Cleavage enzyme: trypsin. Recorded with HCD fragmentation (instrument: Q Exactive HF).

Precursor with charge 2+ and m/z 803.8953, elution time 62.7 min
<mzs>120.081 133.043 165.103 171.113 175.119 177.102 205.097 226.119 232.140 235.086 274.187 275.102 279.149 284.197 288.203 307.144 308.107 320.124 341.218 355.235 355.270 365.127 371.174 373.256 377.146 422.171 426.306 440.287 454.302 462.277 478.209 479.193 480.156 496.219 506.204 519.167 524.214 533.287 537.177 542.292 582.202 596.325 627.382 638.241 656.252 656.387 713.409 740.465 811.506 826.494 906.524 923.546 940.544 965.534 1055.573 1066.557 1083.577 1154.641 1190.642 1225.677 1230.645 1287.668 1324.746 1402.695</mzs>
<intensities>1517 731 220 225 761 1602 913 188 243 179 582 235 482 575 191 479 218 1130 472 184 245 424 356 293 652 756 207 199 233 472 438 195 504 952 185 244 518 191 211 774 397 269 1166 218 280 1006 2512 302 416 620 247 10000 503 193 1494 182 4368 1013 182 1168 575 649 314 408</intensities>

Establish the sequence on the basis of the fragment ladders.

In neutral form, the 2+ precursor at m/z 803.8953 has a mass of 1605.776 Da.

Stepping through the y ions from the C-terminus, beginning from water plus a proton (19.018):
y1 175.119: +156.101 = R
y2 274.187: +99.068 = V
y3 373.256: +99.069 = V
y5 656.387: +283.131 = a gap consistent with P + W
y6 713.409: +57.022 = G
y7 826.494: +113.085 = L/I
y8 923.546: +97.052 = P
y9 1083.577: +160.031 = C(+57.02)
y10 1230.645: +147.068 = F
y11 1287.668: +57.023 = G
y12 1402.695: +115.027 = D
The whole peptide (MH+) lies 204.09 above the last y ion, matching a gap consistent with F + G

b ladder, read from the N-terminal end, beginning with a proton (1.007):
b2 205.097: +204.090 = a gap consistent with F + G
b3 320.124: +115.027 = D
b4 377.146: +57.022 = G
b5 524.214: +147.068 = F

These singly charged ions give only part of the sequence: {204.090}DGFC[+57.0215]PLG{283.131}VVR. Each L may be isoleucine.

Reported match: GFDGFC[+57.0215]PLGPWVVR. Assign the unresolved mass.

- GF: calculated 204.090, observed 204.090
- PW: calculated 283.132, observed 283.131
The peptide's calculated mass is 1605.776 Da.

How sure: very strong, 99%
Identified fragments: 120.08 (Imm-F); 133.04 (Imm-C(cam)); 175.12 (y1); 177.10 (a2); 205.10 (b2); 274.19 (y2); 308.11 (internal FC[+57.0215]); 320.12 (b3); 365.13 (internal GFC[+57.0215]); 371.17 (internal C[+57.0215]PL); 373.26 (y3); 377.15 (b4); 462.28 (y8++); 480.16 (internal DGFC[+57.0215]); 496.22 (a5); 506.20 (b5-H2O); 524.21 (b5); 542.29 (y9++); 656.39 (y5); 713.41 (y6); 826.49 (y7); 906.52 (y8-NH3); 923.55 (y8); 1066.56 (y9-NH3); 1083.58 (y9); 1230.65 (y10); 1287.67 (y11); 1402.70 (y12)
Looks chimeric with: LGIVAVDEAIPLELR [z=2] - 171.11 (b2); 284.20 (b3); 288.20 (y2); 454.30 (b5); 627.38 (y5); 740.47 (y6); 811.51 (y7); 940.54 (y8); 1055.57 (y9); 1154.64 (y10); 1225.68 (y11); 1324.75 (y12)